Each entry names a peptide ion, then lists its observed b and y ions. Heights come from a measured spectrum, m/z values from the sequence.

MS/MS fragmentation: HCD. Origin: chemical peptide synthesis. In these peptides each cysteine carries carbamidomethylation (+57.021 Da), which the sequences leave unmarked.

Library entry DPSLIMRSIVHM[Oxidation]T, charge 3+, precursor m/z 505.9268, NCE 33
120.066;189 (y1),
213.087;400 (b2),
267.101;400 (y2),
300.119;266 (b3),
404.160;289 (y3),
413.203;22 (b4),
430.226;78 (y7^2+),
450.734;22 (b8^2+),
495.747;444 (y8^2+),
503.228;111 (y4),
552.289;699 (y9^2+),
608.831;377 (y10^2+),
625.340;55 (b11^2+),
652.347;999 (y11^2+),
657.328;89 (b6),
700.873;44 (y12^2+),
703.344;44 (y6),
990.486;55 (y8)

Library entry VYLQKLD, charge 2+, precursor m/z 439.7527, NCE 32
134.045;70 (y1),
247.129;60 (y2),
263.139;440 (b2),
308.687;40 (y5^2+),
375.224;999 (y3),
376.223;160 (b3),
390.219;20 (y6^2+),
503.282;360 (y4),
504.282;70 (b4),
616.366;529 (y5),
745.461;10 (b6),
779.430;240 (y6)

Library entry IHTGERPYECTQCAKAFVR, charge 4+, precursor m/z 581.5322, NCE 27
175.119;21 (y1),
251.150;309 (b2),
352.198;31 (b3),
421.256;21 (y3),
492.293;62 (y4),
538.262;10 (b5),
542.265;10 (b9^2+),
620.388;41 (y5),
620.800;21 (y10^2+),
657.977;175 (y16^3+),
672.804;10 (b11^2+),
685.321;10 (y11^2+),
691.425;31 (y6),
691.660;999 (y17^3+),
737.346;82 (y18^3+),
815.379;31 (y13^2+),
851.456;31 (y7)

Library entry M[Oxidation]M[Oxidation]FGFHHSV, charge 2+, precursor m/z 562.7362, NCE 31
118.086;50 (y1),
205.118;260 (y2),
295.078;539 (b2),
342.177;699 (y3),
392.151;30 (b6^2+),
415.701;100 (y7^2+),
442.146;80 (b3),
460.681;130 (b7^2+),
479.236;410 (y4),
489.219;290 (y8^2+),
499.168;30 (b4),
504.197;90 (b8^2+),
646.236;90 (b5),
683.326;809 (y6),
783.295;280 (b6),
830.394;999 (y7),
920.354;50 (b7),
977.430;140 (y8)

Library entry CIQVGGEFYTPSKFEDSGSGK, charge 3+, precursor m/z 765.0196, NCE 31
147.113;150 (y1),
204.134;200 (y2),
274.122;749 (b2),
291.166;90 (y3),
348.188;110 (y4),
402.181;709 (b3),
435.220;400 (y5),
501.249;80 (b4),
550.247;150 (y6),
569.772;230 (y11^2+),
620.296;170 (y12^2+),
679.289;120 (y7),
701.828;50 (y13^2+),
775.362;160 (y14^2+),
826.358;250 (y8),
839.883;40 (y15^2+),
868.394;100 (y16^2+),
891.403;40 (b8),
896.905;519 (y17^2+),
946.439;190 (y18^2+),
954.453;90 (y9),
1001.946;310 (b18^2+),
1010.468;110 (y19^2+),
1041.485;130 (y10),
1138.537;999 (y11),
1239.585;310 (y12),
1402.649;160 (y13),
1549.717;70 (y14),
1792.802;30 (y17)

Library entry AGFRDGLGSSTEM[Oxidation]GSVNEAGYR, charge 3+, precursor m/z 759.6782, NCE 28
175.119;160 (y1),
338.182;80 (y2),
395.204;320 (y3),
466.241;360 (y4),
547.262;80 (b5),
550.245;200 (y10^2+),
589.775;80 (b12^2+),
595.283;240 (y5),
604.284;80 (b6),
708.807;40 (y13^2+),
709.326;959 (y6),
717.368;320 (b7),
735.320;80 (b15^2+),
774.389;160 (b8),
808.395;480 (y7),
861.421;480 (b9),
895.427;320 (y8),
948.453;280 (b10),
952.448;999 (y9),
1049.501;280 (b11),
1099.484;400 (y10),
1178.544;400 (b12),
1228.526;120 (y11),
1382.600;80 (b14)

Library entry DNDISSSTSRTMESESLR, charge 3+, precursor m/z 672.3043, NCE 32
175.119;40 (y1),
230.077;130 (b2),
345.104;310 (b3),
375.235;30 (y3),
458.188;10 (b4),
591.310;30 (y5),
598.290;20 (y10^2+),
648.814;40 (y11^2+),
692.330;90 (y12^2+),
720.352;30 (y6),
735.846;220 (y13^2+),
779.362;999 (y14^2+),
835.904;210 (y15^2+),
851.393;10 (y7),
893.418;160 (y16^2+),
952.440;20 (y8)